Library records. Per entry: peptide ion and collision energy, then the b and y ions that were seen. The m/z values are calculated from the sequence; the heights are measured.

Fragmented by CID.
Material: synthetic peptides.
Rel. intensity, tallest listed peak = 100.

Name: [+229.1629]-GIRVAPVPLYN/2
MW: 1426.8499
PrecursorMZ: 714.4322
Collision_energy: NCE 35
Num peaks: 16
296.124 10 y2
363.745 1 b5(2+)
412.271 3 b6(2+)
461.805 13 b7(2+)
506.261 24 y4
510.332 18 b8(2+)
556.377 2 b3
566.874 56 b9(2+)
648.406 100 b10(2+)
655.445 2 b4
702.382 2 y6
726.482 7 b5
823.535 1 b6
922.604 61 b7
1132.740 16 b9
1295.804 2 b10

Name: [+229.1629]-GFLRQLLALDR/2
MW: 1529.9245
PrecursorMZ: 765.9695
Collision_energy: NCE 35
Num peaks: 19
434.260 2 b2
474.267 3 y4
529.340 4 b7(2+)
547.344 2 b3
549.343 1 y9(2+)
564.858 3 b8(2+)
587.351 2 y5
621.400 9 b9(2+)
622.877 3 y10(2+)
678.914 56 b10(2+)
700.435 3 y6
703.445 5 b4
828.494 5 y7
831.504 2 b5
944.588 3 b6
1057.672 3 b7
1128.709 3 b8
1241.793 3 b9
1356.820 100 b10

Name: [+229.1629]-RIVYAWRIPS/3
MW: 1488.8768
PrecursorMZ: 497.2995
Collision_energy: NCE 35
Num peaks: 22
193.639 29 b1(2+)
203.103 67 y2
236.648 14 y4(2+)
250.181 14 b2(2+)
299.716 19 b3(2+)
316.187 10 y3
381.247 33 b4(2+)
386.271 19 b1
416.766 43 b5(2+)
446.737 5 y7(2+)
472.288 33 y4
509.805 48 b6(2+)
587.856 62 b7(2+)
598.424 10 b3
644.398 10 b8(2+)
658.367 100 y5
729.404 100 y6
761.487 10 b4
832.524 14 b5
892.468 43 y7
991.536 14 y8
1104.620 5 y9

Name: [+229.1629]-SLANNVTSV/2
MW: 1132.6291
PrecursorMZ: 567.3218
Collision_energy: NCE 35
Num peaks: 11
205.118 20 y2
306.166 41 y3
405.234 2 y4
430.286 2 b2
501.323 10 b3
519.277 10 y5
615.366 2 b4
633.320 2 y6
729.409 7 b5
828.478 100 b6
929.525 54 b7

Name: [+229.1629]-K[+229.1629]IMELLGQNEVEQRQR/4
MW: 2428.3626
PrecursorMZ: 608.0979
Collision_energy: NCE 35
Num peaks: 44
175.119 5 y1
230.143 18 y3(2+)
294.218 50 b1(2+)
303.178 5 y2
315.502 5 y7(3+)
350.760 15 b2(2+)
358.694 8 y5(2+)
396.202 2 y9(3+)
408.228 45 y6(2+)
415.209 8 y10(3+)
416.280 18 b3(2+)
452.904 5 y11(3+)
459.279 5 y3
472.749 20 y7(2+)
480.801 60 b4(2+)
490.599 2 y12(3+)
529.771 12 y8(2+)
533.613 10 y13(3+)
537.343 50 b5(2+)
577.293 2 y14(3+)
587.337 80 y4
593.800 100 y9(2+)
622.311 45 y10(2+)
678.853 15 y11(2+)
686.425 30 b8(2+)
700.512 22 b2
709.738 40 b14(3+)
716.380 45 y5
735.395 43 y12(2+)
743.447 50 b9(2+)
752.424 67 b15(3+)
799.916 30 y13(2+)
807.968 60 b10(2+)
815.448 5 y6
831.553 10 b3
857.502 10 b11(2+)
865.436 32 y14(2+)
921.978 35 y15(2+)
944.491 2 y7
960.595 5 b4
986.053 10 b13(2+)
1058.534 22 y8
1073.679 5 b5
1186.592 2 y9